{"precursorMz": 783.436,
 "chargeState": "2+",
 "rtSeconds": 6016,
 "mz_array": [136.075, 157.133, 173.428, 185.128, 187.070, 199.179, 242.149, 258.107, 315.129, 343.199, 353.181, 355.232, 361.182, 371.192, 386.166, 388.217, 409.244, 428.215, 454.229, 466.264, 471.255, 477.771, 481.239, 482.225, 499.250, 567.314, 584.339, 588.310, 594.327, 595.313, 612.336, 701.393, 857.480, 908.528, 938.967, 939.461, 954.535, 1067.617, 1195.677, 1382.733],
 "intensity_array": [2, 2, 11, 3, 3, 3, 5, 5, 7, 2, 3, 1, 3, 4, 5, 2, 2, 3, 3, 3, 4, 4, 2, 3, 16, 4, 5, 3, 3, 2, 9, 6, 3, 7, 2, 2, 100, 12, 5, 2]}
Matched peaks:
- a2, 157.13
- b2, 185.13
- int. GE, 187.07
- b3, 242.15
- int. EQ, 258.11
- int. GEQ, 315.13
- a4, 343.20
- b4-H2O, 353.18
- y3, 361.18
- b4, 371.19
- int. AGEQ, 386.17
- int. GEQL, 428.22
- a5, 471.26
- y9(2+), 477.77
- b5-H2O, 481.24
- b5-NH3, 482.23
- b5, 499.25
- a6, 584.34
- y5, 588.31
- b6-H2O, 594.33
- b6-NH3, 595.31
- b6, 612.34
- y6, 701.39
- y8, 857.48
- y9, 954.54
- y10, 1067.62
- y11, 1195.68
Best match: IAGEQLPGVIQVS(+27.99)AR (prob. 85%)
Mods: formylation on S13
Matched intensity: 84%
Cleavages seen: 9 of 14
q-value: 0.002
From protein: Pyruvate:ferredoxin oxidoreductase (nifJ, A0A3E2VL12)
Protein's organism: Enterocloster citroniae
Residues whose order the peaks leave open: I1-A2, G8-V9, Q11-V12, S13-R15

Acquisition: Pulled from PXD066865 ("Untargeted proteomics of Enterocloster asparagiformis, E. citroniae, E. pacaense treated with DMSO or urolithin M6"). Sample conditions: material: cell lysate; treatment: vehicle (DMSO); time: 4 h. Peptides were generated by digestion with trypsin. The experiment used Orbitrap Fusion as its mass spectrometer.